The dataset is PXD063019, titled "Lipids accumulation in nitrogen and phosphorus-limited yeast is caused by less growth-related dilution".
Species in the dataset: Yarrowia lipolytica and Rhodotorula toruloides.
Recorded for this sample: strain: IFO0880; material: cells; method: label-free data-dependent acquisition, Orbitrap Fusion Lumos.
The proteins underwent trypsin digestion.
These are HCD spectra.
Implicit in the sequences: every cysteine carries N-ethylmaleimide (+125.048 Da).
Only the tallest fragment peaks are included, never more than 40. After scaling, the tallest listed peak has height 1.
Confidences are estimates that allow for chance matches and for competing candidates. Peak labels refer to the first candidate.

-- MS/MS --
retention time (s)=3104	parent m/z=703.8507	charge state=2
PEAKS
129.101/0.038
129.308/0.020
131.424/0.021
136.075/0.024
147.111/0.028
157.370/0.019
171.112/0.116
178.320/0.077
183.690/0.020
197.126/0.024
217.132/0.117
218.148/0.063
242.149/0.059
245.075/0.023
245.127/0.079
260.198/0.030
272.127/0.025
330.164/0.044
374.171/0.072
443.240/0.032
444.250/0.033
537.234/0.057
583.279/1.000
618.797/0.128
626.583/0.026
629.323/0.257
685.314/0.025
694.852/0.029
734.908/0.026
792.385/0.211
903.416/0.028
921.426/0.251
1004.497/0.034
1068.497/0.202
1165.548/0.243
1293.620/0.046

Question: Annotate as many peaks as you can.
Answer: 147.111 y1 +K, 218.148 y2 +A, 629.323 y6, 792.385 y7 +Y, 921.426 y8 +E, 1068.497 y9 +F, 1165.548 y10 +P, 583.279 y10^2, 618.797 y11^2 +A, 1293.620 y12 +G, 171.112 b2 +LG, 242.149 b3 +A, 129.101 y1-H2O, 330.164 y3-NH3, 903.416 y8-H2O, 694.852 precursor-H2O^2, 217.132 internal-PF-CO, 245.127 internal-PF, 374.171 internal-PFE, 537.234 internal-PFEY, 136.075 Imm-Y

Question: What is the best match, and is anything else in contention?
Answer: LGAPFEYPQGEAK [very high]

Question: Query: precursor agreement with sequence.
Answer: With a calculated m/z of 703.8512, the error comes to -0.7 ppm.

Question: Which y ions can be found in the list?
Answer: y1, y2, y6, y7, y8, y9, y10, y11 and y12.

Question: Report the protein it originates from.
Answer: Proteophosphoglycan ppg4 (AAT19DRAFT_13080, A0A2T0ADI1, Rhodotorula toruloides), residues 594 to 606 (shared; other genes: 1).

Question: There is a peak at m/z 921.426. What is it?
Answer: Assignment for m/z 921.426: y8, i.e. the last 8 residues (EYPQGEAK), charge 1+.